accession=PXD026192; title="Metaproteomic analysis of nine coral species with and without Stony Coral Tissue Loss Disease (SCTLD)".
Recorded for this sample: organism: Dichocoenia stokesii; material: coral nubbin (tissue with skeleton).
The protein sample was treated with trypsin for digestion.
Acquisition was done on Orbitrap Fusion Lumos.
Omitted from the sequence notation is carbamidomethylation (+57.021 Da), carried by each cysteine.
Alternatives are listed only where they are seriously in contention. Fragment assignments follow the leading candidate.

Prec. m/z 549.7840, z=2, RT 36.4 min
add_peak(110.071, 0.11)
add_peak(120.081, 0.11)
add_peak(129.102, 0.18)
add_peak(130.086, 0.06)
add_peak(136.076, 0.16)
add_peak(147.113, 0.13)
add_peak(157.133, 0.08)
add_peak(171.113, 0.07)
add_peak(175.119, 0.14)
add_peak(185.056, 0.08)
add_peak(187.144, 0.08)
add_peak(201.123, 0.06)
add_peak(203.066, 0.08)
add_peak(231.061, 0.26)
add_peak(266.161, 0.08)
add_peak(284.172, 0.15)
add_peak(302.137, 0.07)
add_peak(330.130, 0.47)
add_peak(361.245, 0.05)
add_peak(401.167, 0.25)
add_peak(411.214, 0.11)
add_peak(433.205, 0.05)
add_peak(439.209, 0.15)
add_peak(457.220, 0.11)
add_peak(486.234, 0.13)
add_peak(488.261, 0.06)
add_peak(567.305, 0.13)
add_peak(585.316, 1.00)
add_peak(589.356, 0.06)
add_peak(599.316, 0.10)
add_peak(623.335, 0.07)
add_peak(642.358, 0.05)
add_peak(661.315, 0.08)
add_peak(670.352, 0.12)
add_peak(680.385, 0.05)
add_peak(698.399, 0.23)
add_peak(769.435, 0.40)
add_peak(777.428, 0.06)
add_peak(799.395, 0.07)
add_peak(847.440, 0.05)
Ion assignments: 147.113: y1 +K, 284.172: y2 +H, 488.261: y4 +GF, 585.316: y5 +P, 698.399: y6 +L, 769.435: y7 +A, 231.061: b2 +DD, 330.130: b3 +V, 401.167: b4 +A, 129.102: y1-H2O, 130.086: y1-NH3, 266.161: y2-H2O, 203.066: a2, 302.137: a3, 171.113: internal VA, 439.209: internal PGFH, 110.071: imm. H, 120.081: imm. F
Putative IDs:
- DDVALPGFHK - 0.99
Mods: none
Theoretical neutral mass: 1097.5506 Da
Mass error: +2.6 ppm
Share of listed intensity explained: 67%
Bonds covered: 7 of 9
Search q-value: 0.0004
Precursor neutral mass: 1097.553 Da
Order not fixed by the main ion series: G7-F8